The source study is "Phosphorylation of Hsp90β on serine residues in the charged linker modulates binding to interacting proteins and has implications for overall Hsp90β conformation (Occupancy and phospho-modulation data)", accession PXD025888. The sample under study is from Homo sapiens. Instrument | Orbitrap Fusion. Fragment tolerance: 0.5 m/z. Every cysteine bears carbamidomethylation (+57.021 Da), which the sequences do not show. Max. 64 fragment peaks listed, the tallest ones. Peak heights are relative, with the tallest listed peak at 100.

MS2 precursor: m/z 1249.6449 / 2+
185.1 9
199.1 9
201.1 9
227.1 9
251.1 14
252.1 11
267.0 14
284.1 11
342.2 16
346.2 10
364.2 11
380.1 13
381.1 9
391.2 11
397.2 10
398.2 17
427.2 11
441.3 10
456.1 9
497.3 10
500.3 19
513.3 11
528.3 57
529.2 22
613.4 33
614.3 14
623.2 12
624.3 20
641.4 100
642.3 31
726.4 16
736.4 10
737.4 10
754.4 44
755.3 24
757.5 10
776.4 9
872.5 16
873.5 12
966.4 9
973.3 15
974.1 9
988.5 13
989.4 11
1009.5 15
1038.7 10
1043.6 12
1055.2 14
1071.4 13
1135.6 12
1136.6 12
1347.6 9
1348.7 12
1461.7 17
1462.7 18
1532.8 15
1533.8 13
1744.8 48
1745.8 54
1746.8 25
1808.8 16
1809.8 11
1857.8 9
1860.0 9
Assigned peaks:
m/z 284.1: y2 +EK[+8.0142]
m/z 398.2: y3 +N
m/z 497.3: y4 +V
m/z 757.5: y6 +FL
m/z 872.5: y7 +D
m/z 1009.5: y8 +H
m/z 1461.7: y12
m/z 1532.8: y13 +A
m/z 1744.8: y15 +PD
m/z 1857.8: y16 +I
m/z 391.2: b3 +NFE
m/z 528.3: b4 +H
m/z 641.4: b5 +L
m/z 754.4: b6 +I
m/z 966.4: b8 +PD
m/z 380.1: y3-H2O
m/z 1347.6: y11-NH3
m/z 623.2: b5-H2O
m/z 624.3: b5-NH3
m/z 736.4: b6-H2O
m/z 500.3: a4
m/z 613.4: a5
m/z 726.4: a6
m/z 1348.7: a12
m/z 529.2: b4 iso1
m/z 642.3: b5 iso1
m/z 755.3: b6 iso1
m/z 873.5: y7 iso1
m/z 1462.7: y12 iso1
m/z 1533.8: y13 iso1
m/z 1745.8: y15 iso1
Plausible peptides:
- NFEHLIPDAPELIHDFLVNEK[+8.0142], 99%
Modifications: a heavy SILAC label on K21; Calculated monoisotopic mass: 2497.2733 Da; Precursor mass error: +0.8 ppm; Cleavages seen: 12 of 20; Taxon: Homo sapiens; Residues whose order the peaks leave open: N1-E3, P7-D8, P10-I13, F16-L17, E20-K21